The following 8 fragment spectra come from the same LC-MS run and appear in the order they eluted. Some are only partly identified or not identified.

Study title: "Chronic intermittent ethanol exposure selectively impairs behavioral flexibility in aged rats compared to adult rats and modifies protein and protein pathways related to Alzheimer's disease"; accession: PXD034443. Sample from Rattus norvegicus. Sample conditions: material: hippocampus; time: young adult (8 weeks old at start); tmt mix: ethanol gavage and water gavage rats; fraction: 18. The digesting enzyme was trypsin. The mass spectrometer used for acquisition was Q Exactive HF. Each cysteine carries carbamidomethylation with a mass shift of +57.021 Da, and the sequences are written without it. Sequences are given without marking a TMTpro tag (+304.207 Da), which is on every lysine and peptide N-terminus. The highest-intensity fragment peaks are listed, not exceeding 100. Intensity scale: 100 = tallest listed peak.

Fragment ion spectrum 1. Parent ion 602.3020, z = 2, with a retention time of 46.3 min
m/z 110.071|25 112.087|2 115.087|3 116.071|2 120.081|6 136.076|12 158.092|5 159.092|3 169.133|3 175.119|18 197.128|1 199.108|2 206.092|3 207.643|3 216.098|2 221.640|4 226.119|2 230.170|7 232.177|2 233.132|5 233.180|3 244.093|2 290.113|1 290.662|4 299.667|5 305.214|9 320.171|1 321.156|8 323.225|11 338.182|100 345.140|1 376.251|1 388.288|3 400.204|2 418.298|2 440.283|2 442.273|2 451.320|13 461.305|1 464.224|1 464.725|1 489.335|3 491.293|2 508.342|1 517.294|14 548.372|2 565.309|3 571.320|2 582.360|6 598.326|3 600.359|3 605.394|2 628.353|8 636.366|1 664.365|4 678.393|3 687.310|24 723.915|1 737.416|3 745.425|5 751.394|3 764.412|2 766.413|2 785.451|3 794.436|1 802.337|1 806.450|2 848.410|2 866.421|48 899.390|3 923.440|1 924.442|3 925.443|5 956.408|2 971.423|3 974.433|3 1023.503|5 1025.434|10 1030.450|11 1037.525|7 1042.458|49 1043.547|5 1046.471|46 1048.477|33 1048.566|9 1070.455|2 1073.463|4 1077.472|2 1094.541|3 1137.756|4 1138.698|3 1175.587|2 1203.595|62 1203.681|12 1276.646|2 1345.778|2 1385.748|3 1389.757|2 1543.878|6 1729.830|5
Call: PDFSDYR [very strong]
Precursor error: +0.2 ppm
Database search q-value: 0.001
Fragment matches:
| m/z | ion |
|---|---|
| 112.087 | Imm-R-NH3 |
| 120.081 | Imm-F |
| 136.076 | Imm-Y |
| 158.092 | y1-NH3 |
| 175.119 | y1 |
| 305.214 | tag ion |
| 320.171 | y2-H2O |
| 321.156 | y2-NH3 |
| 338.182 | y2 |
| 517.294 | b2 |
| 636.366 | a3 |
| 664.365 | b3 |
| 687.310 | y5 |
| 751.394 | b4 |
| 802.337 | y6 |
| 848.410 | b5-H2O |
| 866.421 | b5 |
| 1203.595 | precursor |

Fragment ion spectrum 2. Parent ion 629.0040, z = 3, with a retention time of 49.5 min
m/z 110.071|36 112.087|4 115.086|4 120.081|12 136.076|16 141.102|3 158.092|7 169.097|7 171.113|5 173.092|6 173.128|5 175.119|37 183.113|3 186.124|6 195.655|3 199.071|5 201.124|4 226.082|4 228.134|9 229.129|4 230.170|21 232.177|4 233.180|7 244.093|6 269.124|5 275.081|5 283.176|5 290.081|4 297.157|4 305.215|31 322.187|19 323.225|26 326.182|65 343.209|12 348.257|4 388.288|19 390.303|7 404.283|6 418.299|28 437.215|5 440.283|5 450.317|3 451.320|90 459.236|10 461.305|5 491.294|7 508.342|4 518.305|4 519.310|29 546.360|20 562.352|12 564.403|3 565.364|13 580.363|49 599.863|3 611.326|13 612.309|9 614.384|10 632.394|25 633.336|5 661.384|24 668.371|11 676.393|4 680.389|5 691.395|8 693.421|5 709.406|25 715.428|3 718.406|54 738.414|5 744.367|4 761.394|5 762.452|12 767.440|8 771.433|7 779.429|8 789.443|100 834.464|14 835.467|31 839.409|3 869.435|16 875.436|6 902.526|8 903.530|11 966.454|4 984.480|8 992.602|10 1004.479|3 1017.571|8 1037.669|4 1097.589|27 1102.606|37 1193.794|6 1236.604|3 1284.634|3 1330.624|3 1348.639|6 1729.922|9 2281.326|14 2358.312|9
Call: IQN(deam)GALNCEEK [very strong]
Precursor error: -0.3 ppm
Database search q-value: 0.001
Fragment matches:
| m/z | ion |
|---|---|
| 244.093 | internal N(deam)GA |
| 305.215 | tag ion |
| 390.303 | a1 |
| 418.299 | b1 |
| 451.320 | y1 |
| 546.360 | b2 |
| 562.352 | y2-H2O |
| 580.363 | y2 |
| 661.384 | b3 |
| 691.395 | y3-H2O |
| 709.406 | y3 |
| 718.406 | b4 |
| 771.433 | b5-H2O |
| 789.443 | b5 |
| 869.435 | y4 |
| 902.526 | b6 |
| 966.454 | y5-NH3 |

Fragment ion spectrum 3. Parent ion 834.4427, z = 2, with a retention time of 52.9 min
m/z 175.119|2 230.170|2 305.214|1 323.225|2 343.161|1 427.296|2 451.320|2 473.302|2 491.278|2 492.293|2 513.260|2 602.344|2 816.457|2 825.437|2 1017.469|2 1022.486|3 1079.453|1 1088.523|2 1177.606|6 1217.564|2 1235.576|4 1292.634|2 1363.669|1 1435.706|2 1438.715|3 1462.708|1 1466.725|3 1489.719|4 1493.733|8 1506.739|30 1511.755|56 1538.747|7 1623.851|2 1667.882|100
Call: ADTMTLEEK with a sodium ion in place of a proton (+21.982 Da); the site is not settled [weak]
Fragment matches:
| m/z | ion |
|---|---|
| 305.214 | tag ion |
| 451.320 | y1 |
| 491.278 | b2 |
| 825.437 | precursor-H2O^2+ |
| 1088.523 | b7 |
| 1177.606 | y7 |
| 1217.564 | b8 |
| 1292.634 | y8 |
| 1667.882 | precursor |

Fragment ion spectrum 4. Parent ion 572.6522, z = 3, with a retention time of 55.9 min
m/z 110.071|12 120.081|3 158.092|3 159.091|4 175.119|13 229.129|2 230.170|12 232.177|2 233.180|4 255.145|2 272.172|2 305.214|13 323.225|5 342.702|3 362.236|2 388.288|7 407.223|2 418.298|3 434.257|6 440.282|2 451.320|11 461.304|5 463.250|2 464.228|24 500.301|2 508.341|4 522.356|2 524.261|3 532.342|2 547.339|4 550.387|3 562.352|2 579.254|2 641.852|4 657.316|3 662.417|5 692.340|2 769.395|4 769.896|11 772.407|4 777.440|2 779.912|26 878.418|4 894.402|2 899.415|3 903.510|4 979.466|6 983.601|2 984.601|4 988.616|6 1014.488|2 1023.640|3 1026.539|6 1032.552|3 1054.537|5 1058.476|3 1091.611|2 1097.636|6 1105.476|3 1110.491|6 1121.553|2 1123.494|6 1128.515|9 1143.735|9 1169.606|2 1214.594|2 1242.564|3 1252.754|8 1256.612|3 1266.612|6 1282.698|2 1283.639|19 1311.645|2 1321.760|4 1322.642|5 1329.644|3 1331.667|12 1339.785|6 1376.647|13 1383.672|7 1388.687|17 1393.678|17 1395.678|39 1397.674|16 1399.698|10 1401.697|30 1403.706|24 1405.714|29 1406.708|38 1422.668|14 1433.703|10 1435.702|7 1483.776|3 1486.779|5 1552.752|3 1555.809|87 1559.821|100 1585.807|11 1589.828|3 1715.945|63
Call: unknown

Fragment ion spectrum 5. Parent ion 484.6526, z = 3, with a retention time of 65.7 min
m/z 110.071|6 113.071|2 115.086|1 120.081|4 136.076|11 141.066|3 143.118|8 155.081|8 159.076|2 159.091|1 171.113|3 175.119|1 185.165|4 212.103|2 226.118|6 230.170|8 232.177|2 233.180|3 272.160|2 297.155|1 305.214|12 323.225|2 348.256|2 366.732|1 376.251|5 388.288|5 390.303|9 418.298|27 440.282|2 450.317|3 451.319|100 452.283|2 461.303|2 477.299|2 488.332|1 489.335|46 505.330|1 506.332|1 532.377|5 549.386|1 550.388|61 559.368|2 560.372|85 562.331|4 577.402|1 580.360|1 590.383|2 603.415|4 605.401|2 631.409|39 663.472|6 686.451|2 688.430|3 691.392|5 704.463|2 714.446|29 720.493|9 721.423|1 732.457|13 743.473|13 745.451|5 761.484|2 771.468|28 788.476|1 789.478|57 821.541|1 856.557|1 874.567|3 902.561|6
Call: IAAATGLVK [very strong]
Precursor error: -0.6 ppm
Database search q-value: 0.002
Fragment matches:
| m/z | ion |
|---|---|
| 141.066 | internal TG-H2O |
| 143.118 | internal GL-CO |
| 159.076 | internal TG |
| 171.113 | internal GL |
| 272.160 | internal TGL |
| 305.214 | tag ion |
| 390.303 | a1 |
| 418.298 | b1 |
| 451.319 | y1 |
| 489.335 | b2 |
| 532.377 | a3 |
| 550.388 | y2 |
| 560.372 | b3 |
| 603.415 | a4 |
| 631.409 | b4 |
| 663.472 | y3 |
| 704.463 | a5 |
| 714.446 | b5-H2O |
| 720.493 | y4 |
| 732.457 | b5 |
| 761.484 | a6 |
| 771.468 | b6-H2O |
| 789.478 | b6 |
| 821.541 | y5 |
| 874.567 | y6-H2O |
| 902.561 | b7 |

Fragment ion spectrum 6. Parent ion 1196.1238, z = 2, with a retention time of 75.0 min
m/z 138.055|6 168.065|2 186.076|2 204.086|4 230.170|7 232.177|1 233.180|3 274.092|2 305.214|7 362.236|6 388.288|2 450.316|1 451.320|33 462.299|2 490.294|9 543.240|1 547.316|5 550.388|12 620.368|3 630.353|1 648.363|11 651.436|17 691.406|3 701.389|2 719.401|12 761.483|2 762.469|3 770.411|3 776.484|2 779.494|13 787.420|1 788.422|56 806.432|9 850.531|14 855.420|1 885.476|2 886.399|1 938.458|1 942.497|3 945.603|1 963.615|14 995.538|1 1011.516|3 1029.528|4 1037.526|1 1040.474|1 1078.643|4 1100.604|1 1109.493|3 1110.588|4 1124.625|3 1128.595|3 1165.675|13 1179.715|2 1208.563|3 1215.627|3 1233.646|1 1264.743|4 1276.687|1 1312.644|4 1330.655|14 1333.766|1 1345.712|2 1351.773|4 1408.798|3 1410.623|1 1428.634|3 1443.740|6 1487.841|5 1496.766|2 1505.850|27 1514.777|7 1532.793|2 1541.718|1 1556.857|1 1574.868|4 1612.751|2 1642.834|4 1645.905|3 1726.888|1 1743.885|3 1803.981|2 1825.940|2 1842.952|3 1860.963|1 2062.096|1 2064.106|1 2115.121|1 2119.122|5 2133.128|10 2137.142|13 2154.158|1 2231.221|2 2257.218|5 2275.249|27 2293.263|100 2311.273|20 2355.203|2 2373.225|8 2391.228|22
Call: GQGTAS(ph)PGSVSDLAQTVK [very strong]
Precursor error: -0.4 ppm
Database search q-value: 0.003
Fragment matches:
| m/z | ion |
|---|---|
| 305.214 | tag ion |
| 362.236 | b1 |
| 451.320 | y1 |
| 462.299 | a2 |
| 490.294 | b2 |
| 543.240 | internal PGSVSD |
| 547.316 | b3 |
| 550.388 | y2 |
| 620.368 | a4 |
| 630.353 | b4-H2O |
| 648.363 | b4 |
| 651.436 | y3 |
| 691.406 | a5 |
| 701.389 | b5-H2O |
| 719.401 | b5 |
| 761.483 | y4-H2O |
| 762.469 | y4-NH3 |
| 779.494 | y4 |
| 788.422 | b6-H3PO4 |
| 850.531 | y5 |
| 885.476 | b7-H3PO4 |
| 886.399 | b6 |
| 942.497 | b8-H3PO4 |
| 945.603 | y6-H2O |
| 963.615 | y6 |
| 1029.528 | b9-H3PO4 |
| 1040.474 | b8 |
| 1078.643 | y7 |
| 1109.493 | b9-H2O |
| 1128.595 | b10-H3PO4 |
| 1165.675 | y8 |
| 1208.563 | b10-H2O |
| 1215.627 | b11-H3PO4 |
| 1264.743 | y9 |
| 1330.655 | b12-H3PO4 |
| 1333.766 | y10-H2O |
| 1351.773 | y10 |
| 1408.798 | y11 |
| 1410.623 | b12-H2O |
| 1428.634 | b12 |
| 1443.740 | b13-H3PO4 |
| 1487.841 | y12-H2O |
| 1505.850 | y12 |
| 1514.777 | b14-H3PO4 |
| 1541.718 | b13 |
| 1574.868 | y13-H3PO4 |
| 1612.751 | b14 |
| 1642.834 | b15-H3PO4 |
| 1645.905 | y14-H3PO4 |
| 1743.885 | y14 |
| 1803.981 | y16-H3PO4 |
| 1842.952 | b17-H3PO4 |
| 2391.228 | precursor |

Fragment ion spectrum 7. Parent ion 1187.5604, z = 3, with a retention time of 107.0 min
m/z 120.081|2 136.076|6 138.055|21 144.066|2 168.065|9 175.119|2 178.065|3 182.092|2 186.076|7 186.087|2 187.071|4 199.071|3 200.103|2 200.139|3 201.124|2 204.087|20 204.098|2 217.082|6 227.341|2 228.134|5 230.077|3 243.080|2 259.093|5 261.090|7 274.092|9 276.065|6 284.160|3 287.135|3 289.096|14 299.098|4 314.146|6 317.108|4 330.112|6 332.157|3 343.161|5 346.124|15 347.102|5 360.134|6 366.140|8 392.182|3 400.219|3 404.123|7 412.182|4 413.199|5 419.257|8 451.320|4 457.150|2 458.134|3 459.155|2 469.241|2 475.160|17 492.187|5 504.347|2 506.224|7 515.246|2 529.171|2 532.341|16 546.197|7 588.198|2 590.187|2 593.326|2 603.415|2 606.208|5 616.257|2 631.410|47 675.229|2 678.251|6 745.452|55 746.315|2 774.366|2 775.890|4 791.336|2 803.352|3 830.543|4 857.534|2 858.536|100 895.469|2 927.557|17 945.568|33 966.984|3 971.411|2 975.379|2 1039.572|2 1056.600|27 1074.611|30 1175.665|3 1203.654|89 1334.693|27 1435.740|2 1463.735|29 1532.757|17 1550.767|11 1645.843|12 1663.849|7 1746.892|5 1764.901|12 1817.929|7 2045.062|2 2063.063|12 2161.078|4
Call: NLVNISEEMESLTANIDYINDSIADCQAN [very strong]
Precursor error: -0.7 ppm
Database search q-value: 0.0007
Fragment matches:
| m/z | ion |
|---|---|
| 136.076 | Imm-Y |
| 186.087 | y2-H2O |
| 187.071 | y2-NH3 |
| 199.071 | internal SE-H2O |
| 200.103 | internal QA |
| 200.139 | internal NI-CO |
| 201.124 | internal IS |
| 204.098 | y2 |
| 217.082 | internal SE |
| 228.134 | internal NI |
| 230.077 | internal ND |
| 243.080 | internal EM-H2O |
| 259.093 | internal EE |
| 261.090 | internal EM |
| 276.065 | internal DC |
| 287.135 | internal TAN |
| 289.096 | internal CQ |
| 299.098 | internal NDS-H2O |
| 314.146 | y3-H2O |
| 317.108 | internal NDS |
| 332.157 | y3 |
| 343.161 | internal NID |
| 346.124 | internal SEE |
| 347.102 | internal ADC |
| 360.134 | internal CQA |
| 392.182 | internal IDY |
| 400.219 | internal LTAN |
| 404.123 | internal DCQ |
| 419.257 | b1 |
| 475.160 | y4-NH3 |
| 492.187 | y4 |
| 504.347 | a2 |
| 506.224 | internal NIDY |
| 532.341 | b2 |
| 590.187 | y5-NH3 |
| 603.415 | a3 |
| 631.410 | b3 |
| 678.251 | y6 |
| 745.452 | b4 |
| 791.336 | y7 |
| 830.543 | a5 |
| 858.536 | b5 |
| 927.557 | b6-H2O |
| 945.568 | b6 |
| 975.379 | y9-H2O |
| 1056.600 | b7-H2O |
| 1074.611 | b7 |
| 1175.665 | a8 |
| 1203.654 | b8 |
| 1334.693 | b9 |
| 1435.740 | a10 |
| 1463.735 | b10 |
| 1532.757 | b11-H2O |
| 1550.767 | b11 |
| 1645.843 | b12-H2O |
| 1663.849 | b12 |
| 1746.892 | b13-H2O |
| 1764.901 | b13 |
| 1817.929 | b14-H2O |
| 2045.062 | b16-H2O |
| 2063.063 | b16 |
| 2161.078 | b17-NH3 |

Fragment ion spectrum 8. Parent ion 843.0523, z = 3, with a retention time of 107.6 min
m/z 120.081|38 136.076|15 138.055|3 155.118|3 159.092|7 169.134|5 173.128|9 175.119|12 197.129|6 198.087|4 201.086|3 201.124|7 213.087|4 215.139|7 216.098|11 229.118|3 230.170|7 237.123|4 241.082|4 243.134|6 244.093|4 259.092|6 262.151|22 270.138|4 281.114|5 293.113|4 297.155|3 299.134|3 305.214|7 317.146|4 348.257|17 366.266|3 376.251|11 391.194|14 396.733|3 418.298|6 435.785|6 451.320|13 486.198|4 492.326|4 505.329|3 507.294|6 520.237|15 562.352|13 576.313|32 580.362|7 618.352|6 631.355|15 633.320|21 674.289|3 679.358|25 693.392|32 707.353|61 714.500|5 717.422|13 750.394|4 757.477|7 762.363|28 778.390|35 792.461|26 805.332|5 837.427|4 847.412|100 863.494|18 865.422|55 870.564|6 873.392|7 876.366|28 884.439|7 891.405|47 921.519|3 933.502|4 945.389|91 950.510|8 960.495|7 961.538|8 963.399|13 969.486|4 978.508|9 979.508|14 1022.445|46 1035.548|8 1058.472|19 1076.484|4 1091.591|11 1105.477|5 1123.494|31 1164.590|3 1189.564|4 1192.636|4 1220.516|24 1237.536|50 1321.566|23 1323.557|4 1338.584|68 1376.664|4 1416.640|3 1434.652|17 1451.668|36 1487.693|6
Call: AMS(ph)MASILTNTMEELEESR [very strong]
Precursor error: -1.1 ppm
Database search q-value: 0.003
Fragment matches:
| m/z | ion |
|---|---|
| 173.128 | internal SI-CO |
| 175.119 | y1 |
| 197.129 | internal LT-H2O |
| 198.087 | internal TN-H2O |
| 201.124 | internal SI |
| 215.139 | internal LT |
| 216.098 | internal TN |
| 241.082 | internal EE-H2O |
| 243.134 | internal EL |
| 259.092 | internal EE |
| 262.151 | y2 |
| 299.134 | internal TNT-H2O |
| 305.214 | tag ion |
| 317.146 | internal TNT |
| 348.257 | a1 |
| 376.251 | b1 |
| 391.194 | y3 |
| 507.294 | b2 |
| 520.237 | y4 |
| 576.313 | b3-H3PO4 |
| 633.320 | y5 |
| 674.289 | b3 |
| 707.353 | b4-H3PO4 |
| 762.363 | y6 |
| 778.390 | b5-H3PO4 |
| 805.332 | b4 |
| 865.422 | b6-H3PO4 |
| 873.392 | y7-H2O |
| 876.366 | b5 |
| 891.405 | y7 |
| 945.389 | b6-H2O |
| 963.399 | b6 |
| 978.508 | b7-H3PO4 |
| 1022.445 | y8 |
| 1058.472 | b7-H2O |
| 1076.484 | b7 |
| 1091.591 | b8-H3PO4 |
| 1105.477 | y9-H2O |
| 1123.494 | y9 |
| 1189.564 | b8 |
| 1192.636 | b9-H3PO4 |
| 1220.516 | y10-NH3 |
| 1237.536 | y10 |
| 1321.566 | y11-NH3 |
| 1338.584 | y11 |
| 1434.652 | y12-NH3 |
| 1451.668 | y12 |
| 1487.693 | b11-H2O |